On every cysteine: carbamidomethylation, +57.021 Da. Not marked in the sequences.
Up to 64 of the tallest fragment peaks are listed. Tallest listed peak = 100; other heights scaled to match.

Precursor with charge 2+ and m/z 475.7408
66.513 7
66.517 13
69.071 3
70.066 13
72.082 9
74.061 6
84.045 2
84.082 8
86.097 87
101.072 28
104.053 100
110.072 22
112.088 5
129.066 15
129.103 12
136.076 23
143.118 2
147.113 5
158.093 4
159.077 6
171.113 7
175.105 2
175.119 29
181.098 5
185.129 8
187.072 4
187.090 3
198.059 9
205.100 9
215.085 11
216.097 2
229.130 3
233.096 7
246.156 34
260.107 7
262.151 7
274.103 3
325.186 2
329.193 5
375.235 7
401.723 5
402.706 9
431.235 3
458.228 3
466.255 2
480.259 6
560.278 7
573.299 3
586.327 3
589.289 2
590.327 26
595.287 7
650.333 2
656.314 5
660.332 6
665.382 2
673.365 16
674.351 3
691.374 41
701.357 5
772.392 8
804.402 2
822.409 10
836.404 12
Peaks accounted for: immonium M (104.053); immonium L/I (86.097); y6 (691.374); y1 (175.119); a2 (101.072); y5 (590.327); y6-H2O (673.365); b2 (129.066); int(MT-H2O) (215.085); y7 (822.409); y7-H2O++ (402.706); int(MT-CO) (205.100); y2 (262.151); y3 (375.235); b3 (260.107); int(MT) (233.096); immonium T (74.061); immonium R-NH3 (112.088); y1-NH3 (158.093); y6-NH3 (674.351); y5-NH3 (573.299); y7-H2O (804.402); int(TN) (216.097)
Top hit: GAMTNTLSR (prob. 99%)
Theoretical neutral mass: 949.4651 Da | Intensity explained: 60% | Protein's organism: Paracoccus denitrificans | Measured neutral mass: 949.467 Da | Residues whose order the peaks leave open: G1-A2, N5-T6

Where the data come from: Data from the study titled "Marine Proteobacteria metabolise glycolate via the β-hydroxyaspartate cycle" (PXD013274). Sample: Paracoccus denitrificans PD1222. Sample details: strain: PD1222; material: cells; time: mid-exponential phase; extract: SDS lysate, tryptic peptides (SP3). The sample was digested using trypsin. Data acquired on Q Exactive.